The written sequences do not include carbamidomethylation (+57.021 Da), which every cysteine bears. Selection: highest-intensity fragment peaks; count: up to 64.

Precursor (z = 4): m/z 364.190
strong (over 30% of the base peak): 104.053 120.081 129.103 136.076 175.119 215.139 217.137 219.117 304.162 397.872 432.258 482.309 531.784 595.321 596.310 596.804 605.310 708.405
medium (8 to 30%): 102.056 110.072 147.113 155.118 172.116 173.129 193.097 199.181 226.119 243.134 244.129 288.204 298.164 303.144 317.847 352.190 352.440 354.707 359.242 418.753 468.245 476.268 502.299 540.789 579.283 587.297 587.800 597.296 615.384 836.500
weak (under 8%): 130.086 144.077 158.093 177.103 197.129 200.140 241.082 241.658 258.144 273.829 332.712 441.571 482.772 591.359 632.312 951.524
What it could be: {"MLEEDKLYKER": 0.99}
PTMs: none
Backbone bonds with an ion: 10 of 10
Precursor neutral mass: 1452.731 Da
Labelled peaks: immonium E 102.056; immonium M 104.053; immonium Y 136.076; y1-NH3 158.093; y1 175.119; int LE-CO 215.139; a2 217.137; int LE 243.134; int DK 244.129; int KE 258.144; y4 2+ 298.164; y2 304.162; y7 3+ 317.847; y5 2+ 354.707; y6 2+ 418.753; y3 432.258; y10 3+ 441.571; y7 2+ 476.268; y8-H2O 2+ 531.784; y8 2+ 540.789; y4 595.321; y9-H2O 2+ 596.310; y9 2+ 605.310; y5 708.405; y6 836.500; y7 951.524

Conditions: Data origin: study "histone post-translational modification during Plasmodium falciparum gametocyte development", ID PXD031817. Source organism: Plasmodium falciparum 3D7. Cleaved with trypsin. Acquisition was done on Q Exactive Plus.